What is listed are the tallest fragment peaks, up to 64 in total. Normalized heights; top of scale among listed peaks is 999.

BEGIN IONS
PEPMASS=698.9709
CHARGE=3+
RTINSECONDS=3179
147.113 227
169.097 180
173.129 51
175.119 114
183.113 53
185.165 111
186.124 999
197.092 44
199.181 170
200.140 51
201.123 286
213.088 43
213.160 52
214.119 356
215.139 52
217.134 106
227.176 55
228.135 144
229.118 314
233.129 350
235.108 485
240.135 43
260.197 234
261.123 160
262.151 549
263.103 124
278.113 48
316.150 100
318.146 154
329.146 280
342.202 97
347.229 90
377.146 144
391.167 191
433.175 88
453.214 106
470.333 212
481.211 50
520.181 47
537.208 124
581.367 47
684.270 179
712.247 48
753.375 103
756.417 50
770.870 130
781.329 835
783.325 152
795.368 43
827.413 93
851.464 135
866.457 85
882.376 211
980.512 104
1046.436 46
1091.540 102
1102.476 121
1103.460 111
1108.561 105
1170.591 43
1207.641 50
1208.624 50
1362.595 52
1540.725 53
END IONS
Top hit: DFNLDGAPYGYTPFC(cam)DSR, confident, 99%
Modifications: carbamidomethylation on C15; Theoretical neutral mass: 2093.8789 Da; Error: +5.7 ppm; Intensity explained: 35%; Cleavages seen: 10 of 17; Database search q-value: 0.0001; Species: Mus musculus; Residues whose order the peaks leave open: D1-F2, L4-A7, P8-Y9, G10-Y11, C15-D16
Peak assignments: {"175.119": "y1", "235.108": "a2", "262.151": "y2", "263.103": "b2", "318.146": "internal PYG", "377.146": "b3", "391.167": "y6^2", "433.175": "y7-NH3^2", "481.211": "internal PYGY", "520.181": "y4-NH3", "537.208": "y4", "684.270": "y5", "781.329": "y6", "882.376": "y7", "1102.476": "y9", "1362.595": "y11"}

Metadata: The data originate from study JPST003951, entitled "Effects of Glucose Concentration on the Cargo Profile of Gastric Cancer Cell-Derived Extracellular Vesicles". The sample was taken from Mus musculus. Sample details: strain: GAN-KP gastric cancer cells; material: extracellular vesicles from conditioned medium. Protein cleavage by trypsin. MS instrument: Q Exactive.